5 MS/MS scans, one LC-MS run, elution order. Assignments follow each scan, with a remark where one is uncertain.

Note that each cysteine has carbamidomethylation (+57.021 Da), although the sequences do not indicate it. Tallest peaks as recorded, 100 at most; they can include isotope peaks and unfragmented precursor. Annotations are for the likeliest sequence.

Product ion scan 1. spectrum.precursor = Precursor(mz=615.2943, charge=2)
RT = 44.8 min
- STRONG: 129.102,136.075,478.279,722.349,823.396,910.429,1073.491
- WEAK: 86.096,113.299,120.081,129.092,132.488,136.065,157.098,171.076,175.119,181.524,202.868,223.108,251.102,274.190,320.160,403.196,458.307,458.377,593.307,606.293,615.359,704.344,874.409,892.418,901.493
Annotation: 175.119 y1 +R | 274.190 y2 +V | 478.279 y4 +GF | 593.307 y5 +D | 722.349 y6 +Q[+0.9840] | 823.396 y7 +T | 910.429 y8 +S | 1073.491 y9 +Y | 157.098 b2 +GV | 320.160 b3 +Y | 704.344 y6-H2O | 403.196 y7-H2O²⁺ | 892.418 y8-H2O | 129.102 a2 | 606.293 prec-H2O²⁺ | 223.108 int(YS-CO) | 251.102 int(YS) | 120.081 imm. F | 136.075 imm. Y
Top hit: GVYSTQ[+0.9840]DGFVR (high, 99%)

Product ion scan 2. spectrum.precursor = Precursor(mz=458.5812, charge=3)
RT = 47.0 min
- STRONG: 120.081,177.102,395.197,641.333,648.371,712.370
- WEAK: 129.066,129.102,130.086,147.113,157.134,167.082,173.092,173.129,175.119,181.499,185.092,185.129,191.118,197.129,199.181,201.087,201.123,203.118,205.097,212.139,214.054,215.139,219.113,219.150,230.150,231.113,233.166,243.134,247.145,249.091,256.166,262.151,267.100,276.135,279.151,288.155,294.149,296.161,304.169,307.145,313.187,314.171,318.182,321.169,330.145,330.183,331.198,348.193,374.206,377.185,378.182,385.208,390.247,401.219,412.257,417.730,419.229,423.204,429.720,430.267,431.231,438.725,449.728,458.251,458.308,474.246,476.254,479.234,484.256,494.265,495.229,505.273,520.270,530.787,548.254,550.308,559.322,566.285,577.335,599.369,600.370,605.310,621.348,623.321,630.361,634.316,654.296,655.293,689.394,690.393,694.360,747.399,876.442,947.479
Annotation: 147.113 y1 +K | 390.247 y3 +SR | 505.273 y4 +N[+0.9840] | 634.316 y5 +E | 747.399 y6 +I | 374.206 y6²⁺ | 876.442 y7 +E | 438.725 y7²⁺ | 947.479 y8 +A | 474.246 y8²⁺ | 530.787 y9²⁺ +L | 243.134 b2 +EI | 314.171 b3 +A | 129.102 y1-H2O | 130.086 y1-NH3 | 429.720 y7-H2O²⁺ | 296.161 b3-H2O | 605.310 b11-H2O²⁺ | 215.139 a2
Top hit: EIALAEIEN[+0.9840]SRK (fairly high, 90%)

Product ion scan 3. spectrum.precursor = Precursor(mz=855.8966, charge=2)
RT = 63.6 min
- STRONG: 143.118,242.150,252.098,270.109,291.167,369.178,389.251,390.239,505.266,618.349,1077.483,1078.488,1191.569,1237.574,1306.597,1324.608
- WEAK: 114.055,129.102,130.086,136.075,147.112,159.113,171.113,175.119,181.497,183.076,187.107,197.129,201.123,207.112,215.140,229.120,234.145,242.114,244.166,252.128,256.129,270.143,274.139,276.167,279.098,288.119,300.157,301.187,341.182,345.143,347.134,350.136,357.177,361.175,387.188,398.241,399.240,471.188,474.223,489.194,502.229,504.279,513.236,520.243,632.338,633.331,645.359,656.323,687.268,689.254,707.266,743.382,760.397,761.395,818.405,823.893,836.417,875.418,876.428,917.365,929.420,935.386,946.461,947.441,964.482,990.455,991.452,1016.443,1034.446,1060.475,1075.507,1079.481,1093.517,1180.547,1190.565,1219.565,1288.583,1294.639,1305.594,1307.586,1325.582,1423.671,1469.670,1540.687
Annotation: 175.119 y1 +R | 276.167 y2 +T | 389.251 y3 +I | 504.279 y4 +D | 632.338 y5 +Q | 760.397 y6 +Q | 875.418 y7 +D | 990.455 y8 +D | 1077.483 y9 +S | 1190.565 y10 +I | 1305.594 y11 +D | 171.113 b2 +GL | 242.150 b3 +A | 520.243 b5 +YD | 633.331 b6 +I | 1288.583 y11-NH3 | 502.229 b5-H2O | 143.118 a2 | 350.136 int(AYD) | 357.177 int(QDI) | 136.075 imm. Y | 761.395 y6 13C | 876.428 y7 13C | 991.452 y8 13C | 1078.488 y9 13C | 1191.569 y10 13C | 1306.597 y11 13C
Top hit: GLAYDISDDQQDITR isolated at M+1 (very low, 25%); something else (medium, 75%)

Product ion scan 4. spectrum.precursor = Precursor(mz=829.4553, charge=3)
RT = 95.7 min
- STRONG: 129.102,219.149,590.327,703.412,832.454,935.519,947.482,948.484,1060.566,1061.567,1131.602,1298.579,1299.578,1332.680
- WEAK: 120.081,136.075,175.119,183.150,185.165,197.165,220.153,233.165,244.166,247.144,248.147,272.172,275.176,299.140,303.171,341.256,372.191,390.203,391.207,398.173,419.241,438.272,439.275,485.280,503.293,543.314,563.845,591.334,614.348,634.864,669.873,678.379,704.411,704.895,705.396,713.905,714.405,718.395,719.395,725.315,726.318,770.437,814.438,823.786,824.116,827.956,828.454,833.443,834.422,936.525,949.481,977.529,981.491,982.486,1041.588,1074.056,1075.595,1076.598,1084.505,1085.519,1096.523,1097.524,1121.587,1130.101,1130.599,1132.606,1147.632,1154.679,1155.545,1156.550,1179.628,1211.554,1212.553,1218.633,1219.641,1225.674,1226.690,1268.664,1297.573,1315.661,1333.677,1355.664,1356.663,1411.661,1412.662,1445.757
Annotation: 175.119 y1 +R | 503.293 y4 +SQL | 590.327 y5 +S | 703.412 y6 +I | 832.454 y7 +E | 947.482 y8 +D | 1060.566 y9 +I | 1131.602 y10 +A | 1218.633 y11 +S | 1332.680 y12 +N | 1445.757 y13 +L | 1130.101 y20²⁺ | 1179.628 y21²⁺ +V | 341.256 b3 +KVL | 543.314 b5 +SN[+0.9840] | 1041.588 b9 | 1154.679 b10 +L | 634.864 b11²⁺ +N | 678.379 b12²⁺ +S | 713.905 b13²⁺ +A | 770.437 b14²⁺ +I | 485.280 y4-H2O | 814.438 y7-H2O | 1315.661 y12-NH3 | 1121.587 y20-NH3²⁺ | 669.873 b12-NH3²⁺ | 704.895 b13-H2O²⁺ | 1147.632 b21-H2O²⁺ | 823.786 prec-NH3³⁺ | 591.334 y5 13C | 704.411 y6 13C | 705.396 b13-H2O²⁺ 13C | 714.405 b13²⁺ 13C | 824.116 prec-NH3³⁺ 13C | 948.484 y8 13C | 949.481 y8 13C2 | 1061.567 y9 13C | 1130.599 y20²⁺ 13C | 1132.606 y10 13C | 1219.641 y11 13C | 1333.677 y12 13C
Top hit: KVLSN[+0.9840]KIEQLNSAIDEISSQLR (high, 98%)

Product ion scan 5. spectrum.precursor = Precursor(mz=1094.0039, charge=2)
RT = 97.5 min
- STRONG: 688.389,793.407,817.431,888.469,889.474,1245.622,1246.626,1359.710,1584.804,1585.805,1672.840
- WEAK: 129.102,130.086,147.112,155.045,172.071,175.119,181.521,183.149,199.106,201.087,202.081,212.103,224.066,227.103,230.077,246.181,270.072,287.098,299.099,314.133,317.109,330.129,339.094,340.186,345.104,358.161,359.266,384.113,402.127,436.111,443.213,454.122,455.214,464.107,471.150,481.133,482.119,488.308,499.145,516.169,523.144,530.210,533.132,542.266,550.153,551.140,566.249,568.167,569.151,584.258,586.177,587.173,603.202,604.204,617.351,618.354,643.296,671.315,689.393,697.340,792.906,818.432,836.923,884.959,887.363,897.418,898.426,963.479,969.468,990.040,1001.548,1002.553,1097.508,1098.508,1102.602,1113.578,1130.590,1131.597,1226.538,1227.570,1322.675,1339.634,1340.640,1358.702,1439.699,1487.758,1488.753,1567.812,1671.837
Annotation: 147.112 y1 +K | 246.181 y2 +V | 359.266 y3 +L | 488.308 y4 +E | 617.351 y5 +E | 688.389 y6 +A | 817.431 y7 +E | 888.469 y8 +A | 1001.548 y9 +L | 1130.590 y10 +E | 1245.622 y11 +D | 1358.702 y12 +L | 1487.758 y13 +E | 1584.804 y14 +P | 792.906 y14²⁺ | 1671.837 y15 +S | 172.071 b2 +NG | 287.098 b3 +D | 402.127 b4 +N[+0.9840] | 516.169 b5 +N | 603.202 b6 +S | 129.102 y1-H2O | 130.086 y1-NH3 | 1113.578 y10-NH3 | 155.045 b2-NH3 | 270.072 b3-NH3 | 384.113 b4-H2O | 499.145 b5-NH3 | 586.177 b6-NH3 | 299.099 int(N[+0.9840]NS-H2O) | 314.133 int(SPE) | 317.109 int(N[+0.9840]NS) | 330.129 int(EAE) | 340.186 int(PEL) | 345.104 int(DN[+0.9840]N) | 358.161 int(ELD) | 443.213 int(ELAE) | 455.214 int(PELD) | 584.258 int(PELDE) | 697.340 int(PELDEL) | 604.204 b6 13C | 618.354 y5 13C | 689.393 y6 13C | 818.432 y7 13C | 889.474 y8 13C | 1002.553 y9 13C | 1488.753 y13 13C
Top hit: NGDN[+0.9840]NSPELDELAEAEELVK (medium, 80%); NGDNN[+0.9840]SPELDELAEAEELVK (very low, 15%)
The fragments leave the site open.

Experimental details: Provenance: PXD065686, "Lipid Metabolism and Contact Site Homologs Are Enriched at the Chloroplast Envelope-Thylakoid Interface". The sample was sourced from Lathyrus oleraceus. Experimental condition: material: chloroplast membrane fraction; extract: sucrose gradient membrane fraction, in-gel tryptic digest. The digesting enzyme was trypsin. Acquired on Orbitrap Eclipse.